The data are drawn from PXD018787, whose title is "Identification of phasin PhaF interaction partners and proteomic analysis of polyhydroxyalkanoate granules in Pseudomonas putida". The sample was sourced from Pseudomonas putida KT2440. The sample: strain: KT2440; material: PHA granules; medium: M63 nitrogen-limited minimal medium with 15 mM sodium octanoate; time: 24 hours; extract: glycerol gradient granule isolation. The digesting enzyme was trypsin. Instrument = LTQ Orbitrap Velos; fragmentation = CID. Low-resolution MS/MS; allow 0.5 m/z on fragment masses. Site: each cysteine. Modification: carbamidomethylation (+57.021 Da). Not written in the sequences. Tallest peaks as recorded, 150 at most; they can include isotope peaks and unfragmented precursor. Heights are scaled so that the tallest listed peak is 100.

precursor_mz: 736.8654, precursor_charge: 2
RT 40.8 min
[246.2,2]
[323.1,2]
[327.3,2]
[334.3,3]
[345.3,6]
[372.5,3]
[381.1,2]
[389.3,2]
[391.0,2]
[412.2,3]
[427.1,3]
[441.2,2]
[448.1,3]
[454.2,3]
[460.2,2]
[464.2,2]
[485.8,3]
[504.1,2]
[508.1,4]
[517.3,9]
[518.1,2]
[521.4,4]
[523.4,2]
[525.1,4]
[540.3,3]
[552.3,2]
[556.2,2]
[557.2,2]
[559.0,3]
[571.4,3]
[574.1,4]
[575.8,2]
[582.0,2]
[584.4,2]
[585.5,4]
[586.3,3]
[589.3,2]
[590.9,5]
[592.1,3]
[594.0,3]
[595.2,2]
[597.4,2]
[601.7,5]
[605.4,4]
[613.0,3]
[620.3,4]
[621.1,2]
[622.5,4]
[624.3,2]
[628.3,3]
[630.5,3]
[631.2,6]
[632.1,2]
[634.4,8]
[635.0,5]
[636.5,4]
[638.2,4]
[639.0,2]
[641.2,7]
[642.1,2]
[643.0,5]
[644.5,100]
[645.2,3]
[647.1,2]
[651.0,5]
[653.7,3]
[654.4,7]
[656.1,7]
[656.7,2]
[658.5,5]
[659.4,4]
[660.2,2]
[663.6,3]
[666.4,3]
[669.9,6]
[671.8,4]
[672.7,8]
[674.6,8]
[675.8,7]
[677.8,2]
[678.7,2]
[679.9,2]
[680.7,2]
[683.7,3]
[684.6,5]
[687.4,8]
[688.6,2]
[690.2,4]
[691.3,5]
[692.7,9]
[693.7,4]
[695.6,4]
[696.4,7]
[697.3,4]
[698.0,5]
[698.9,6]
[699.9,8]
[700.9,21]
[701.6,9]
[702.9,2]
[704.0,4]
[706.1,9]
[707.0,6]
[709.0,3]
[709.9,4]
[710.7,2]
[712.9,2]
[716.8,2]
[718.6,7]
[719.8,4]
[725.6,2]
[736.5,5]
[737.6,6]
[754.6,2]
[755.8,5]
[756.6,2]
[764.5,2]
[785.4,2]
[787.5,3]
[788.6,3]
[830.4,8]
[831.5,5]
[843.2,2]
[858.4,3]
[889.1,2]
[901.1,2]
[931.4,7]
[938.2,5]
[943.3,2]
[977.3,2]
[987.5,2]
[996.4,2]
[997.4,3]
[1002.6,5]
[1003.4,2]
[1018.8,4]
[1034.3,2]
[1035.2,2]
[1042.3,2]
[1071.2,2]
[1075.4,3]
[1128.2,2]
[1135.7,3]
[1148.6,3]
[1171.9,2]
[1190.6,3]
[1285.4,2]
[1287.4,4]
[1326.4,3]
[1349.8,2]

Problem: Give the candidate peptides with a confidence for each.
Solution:
#1 ANPDGSTVTIGDVAR: 0.99

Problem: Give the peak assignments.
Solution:
644.5  y13^2
692.7  y14-18^2
517.3  y5
701.6  y14^2
830.4  y8
931.4  y9
345.3  y3
831.5  y8+i
525.1  b6-17
1190.6  y12
630.5  y6
381.1  b4-17
246.2  y2
518.1  y5+i

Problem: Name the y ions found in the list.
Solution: y2, y3, y5, y6, y8, y9, y12, y13 and y14.

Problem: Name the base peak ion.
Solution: You are looking at y13^2 at m/z 644.5, which corresponds to the last 13 residues (PDGSTVTIGDVAR), charge 2+.

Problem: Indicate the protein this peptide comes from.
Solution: Efflux pump membrane transporter (mexB, Q88HA4), residues 252 to 266.